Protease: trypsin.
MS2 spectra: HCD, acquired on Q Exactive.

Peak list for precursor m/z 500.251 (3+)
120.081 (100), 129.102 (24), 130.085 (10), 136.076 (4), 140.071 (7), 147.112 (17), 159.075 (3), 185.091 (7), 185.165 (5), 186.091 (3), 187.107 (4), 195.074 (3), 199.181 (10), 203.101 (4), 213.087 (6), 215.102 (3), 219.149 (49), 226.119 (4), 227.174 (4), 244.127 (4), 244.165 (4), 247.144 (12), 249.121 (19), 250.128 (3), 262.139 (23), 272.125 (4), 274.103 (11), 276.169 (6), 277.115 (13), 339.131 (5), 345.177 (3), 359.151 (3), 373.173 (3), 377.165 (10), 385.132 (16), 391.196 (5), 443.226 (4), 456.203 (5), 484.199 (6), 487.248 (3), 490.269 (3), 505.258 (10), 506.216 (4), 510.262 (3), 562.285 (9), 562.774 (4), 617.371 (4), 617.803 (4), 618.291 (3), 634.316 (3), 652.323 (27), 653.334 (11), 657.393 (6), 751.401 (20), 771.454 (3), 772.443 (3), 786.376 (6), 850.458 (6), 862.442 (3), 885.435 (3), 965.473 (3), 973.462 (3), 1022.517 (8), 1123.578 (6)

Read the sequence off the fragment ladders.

With m/z 500.251 and charge 3+, the precursor has a neutral mass of 1497.731 Da.

y series from the C-terminal end, starting value H2O + H+ (19.018):
y1 147.112: +128.094 = K
y2 262.139: +115.027 = D
y3 377.165: +115.026 = D
y4 505.258: +128.093 = K
y5 652.323: +147.065 = F
y6 751.401: +99.078 = V
y7 850.458: +99.057 = V
y9 1022.517: +172.059 = a gap that could be D + G
y10 1123.578: +101.061 = T
Between the last y ion and the whole peptide (MH+): 375.16 = an unread stretch

What the steps support is (375.16 Da)T(172.059 Da)VVFKDDK; they leave the rest open.

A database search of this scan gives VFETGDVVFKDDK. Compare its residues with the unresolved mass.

VFE weighs 375.179, for the gap of 375.16.
GD weighs 172.048, for the gap of 172.059.
The whole peptide comes to 1497.735 Da, against 1497.731 measured.

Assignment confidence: confident, 99%
Interpreted peaks: 120.08 [imm(F)] | 219.15 [a2] | 652.32 [y5] | 129.10 [y1-H2O] | 262.14 [y2] | 751.40 [y6] | 249.12 [int FE-CO] | 147.11 [y1] | 277.12 [int FE] | 247.14 [b2] | 274.10 [int TGD] | 377.17 [y3] | 505.26 [y4] | 130.09 [y1-NH3] | 562.29 [y10 2+] | 1022.52 [y9] | 850.46 [y7] | 276.17 [int FK] | 1123.58 [y10] | 391.20 [int FKD] | 272.13 [int GDV] | 187.11 [int DV-CO] | 617.80 [y11-H2O 2+] | 244.13 [y2-H2O] | 634.32 [y5-H2O] | 618.29 [y11-NH3 2+] | 373.17 [int TGDV] | 359.15 [y3-H2O] | 159.08 [int TG] | 487.25 [y4-H2O] | 215.10 [int DV]